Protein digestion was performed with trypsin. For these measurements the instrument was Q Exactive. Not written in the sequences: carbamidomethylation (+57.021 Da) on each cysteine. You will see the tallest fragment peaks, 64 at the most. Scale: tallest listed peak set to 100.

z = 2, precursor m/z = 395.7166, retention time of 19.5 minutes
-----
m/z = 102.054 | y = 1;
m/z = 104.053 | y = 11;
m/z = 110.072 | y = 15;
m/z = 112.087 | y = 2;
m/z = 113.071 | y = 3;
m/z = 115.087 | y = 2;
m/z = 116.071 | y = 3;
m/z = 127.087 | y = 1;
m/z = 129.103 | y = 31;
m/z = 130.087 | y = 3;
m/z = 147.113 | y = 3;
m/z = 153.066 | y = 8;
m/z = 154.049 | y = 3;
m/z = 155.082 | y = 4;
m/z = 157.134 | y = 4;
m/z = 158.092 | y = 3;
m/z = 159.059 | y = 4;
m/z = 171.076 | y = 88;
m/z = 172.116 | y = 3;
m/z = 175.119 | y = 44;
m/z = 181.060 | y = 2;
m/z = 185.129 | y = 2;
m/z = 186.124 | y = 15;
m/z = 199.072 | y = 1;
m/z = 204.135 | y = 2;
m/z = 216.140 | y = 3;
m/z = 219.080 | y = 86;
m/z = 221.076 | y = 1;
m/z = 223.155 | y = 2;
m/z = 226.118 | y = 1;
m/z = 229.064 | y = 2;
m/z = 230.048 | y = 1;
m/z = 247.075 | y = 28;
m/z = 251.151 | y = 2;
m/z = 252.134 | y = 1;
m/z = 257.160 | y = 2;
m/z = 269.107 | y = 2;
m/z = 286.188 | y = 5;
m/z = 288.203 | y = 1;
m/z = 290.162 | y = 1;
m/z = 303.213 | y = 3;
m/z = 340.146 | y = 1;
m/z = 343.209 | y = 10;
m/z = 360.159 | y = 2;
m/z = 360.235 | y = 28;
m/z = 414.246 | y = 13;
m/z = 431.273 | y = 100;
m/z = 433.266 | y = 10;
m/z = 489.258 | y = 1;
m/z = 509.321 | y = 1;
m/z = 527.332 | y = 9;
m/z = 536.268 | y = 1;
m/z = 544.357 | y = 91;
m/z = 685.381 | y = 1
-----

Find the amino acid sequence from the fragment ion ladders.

A precursor at m/z 395.7166 with charge 2+ means a neutral mass of 789.419 Da.

Reading the y ions from the C-terminus, with water plus a proton (19.018) as the start:
y1 175.119: +156.101 = R
y2 303.213: +128.094 = K
y3 360.235: +57.022 = G
y4 431.273: +71.038 = A
y5 544.357: +113.084 = L/I
Gap between the last y ion and the whole peptide (MH+): 246.07 = possibly D + M (order not shown)

Reading from the N-terminal end, the b series starts at a proton (1.007):
b2 247.075: +246.068 = possibly D + M (order not shown)
b3 360.159: +113.084 = L/I

Together the steps give (246.068 Da)LAGKR, with each open stretch written as its mass. Each L may be isoleucine.

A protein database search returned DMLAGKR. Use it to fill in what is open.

DM accounts for the 246.068 gap (calc. 246.067).
Its calculated mass is 789.417 Da, and the precursor gives 789.419.

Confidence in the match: 0.99
Identified fragments:
m/z 175.12: y1 +R
m/z 303.21: y2 +K
m/z 360.24: y3 +G
m/z 431.27: y4 +A
m/z 216.14: y4^2
m/z 544.36: y5 +L
m/z 247.08: b2 +DM
m/z 360.16: b3 +L
m/z 158.09: y1-17
m/z 286.19: y2-17
m/z 343.21: y3-17
m/z 414.25: y4-17
m/z 527.33: y5-17
m/z 229.06: b2-18
m/z 219.08: a2
m/z 157.13: internal-LA-28
m/z 185.13: internal-LA
m/z 186.12: internal-GK
m/z 257.16: internal-AGK
m/z 104.05: imm M
m/z 112.09: imm R-17